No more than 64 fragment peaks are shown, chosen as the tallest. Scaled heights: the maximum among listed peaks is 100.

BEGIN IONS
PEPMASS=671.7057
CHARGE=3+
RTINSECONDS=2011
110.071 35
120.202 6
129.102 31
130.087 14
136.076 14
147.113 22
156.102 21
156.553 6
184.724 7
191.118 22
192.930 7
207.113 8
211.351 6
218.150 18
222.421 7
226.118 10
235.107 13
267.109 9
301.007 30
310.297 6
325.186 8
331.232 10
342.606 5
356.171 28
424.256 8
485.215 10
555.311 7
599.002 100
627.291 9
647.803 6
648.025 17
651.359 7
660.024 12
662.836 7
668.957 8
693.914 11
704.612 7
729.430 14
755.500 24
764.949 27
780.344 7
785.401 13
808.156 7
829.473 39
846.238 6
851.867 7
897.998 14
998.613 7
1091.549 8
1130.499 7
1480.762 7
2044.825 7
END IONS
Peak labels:
147.11 → y(1)
218.15 → y(2)
331.23 → y(3)
755.50 → y(7)
998.61 → y(9)
693.91 → y(12)++
729.43 → y(13)++
764.95 → y(14)++
829.47 → y(15)++
898.00 → y(16)++
599.00 → y(16)+++
648.03 → y(17)+++
356.17 → b(3)
485.22 → b(4)
627.29 → b(6)
1130.50 → b(10)
785.40 → b(14)++
129.10 → y(1)-H2O
130.09 → y(1)-NH3
191.12 → a(2)
267.11 → internal HE
110.07 → imm(H)
Proposed sequence: AFHEAASTK(+72.02)DKPTILLAK
P(correct): 85%
PTMs: lactylation on K9
Calculated monoisotopic mass: 2012.0942 Da
Backbone bonds with an ion: 13 of 17
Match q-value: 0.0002
From protein: transketolase (LOC113216888, A0A6J1TID0)
Order not shown by the fragments: S7-K9, P12-I14

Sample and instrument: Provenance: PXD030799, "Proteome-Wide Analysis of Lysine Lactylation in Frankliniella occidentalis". The biological material was derived from Frankliniella sp. BIOUG14947-G11. Survey of lysine lactylation across the proteome of the western flower thrips, a vector of plant viruses. Whole thrips proteins were digested and lactylated peptides were enriched with an anti-lactyllysine antibody; there are no experimental groups. Sample conditions: material: whole insect; extract: anti-lactyllysine immunoaffinity enrichment. The protease used was trypsin. Precursors were fragmented using HCD; instrument: Q Exactive HF.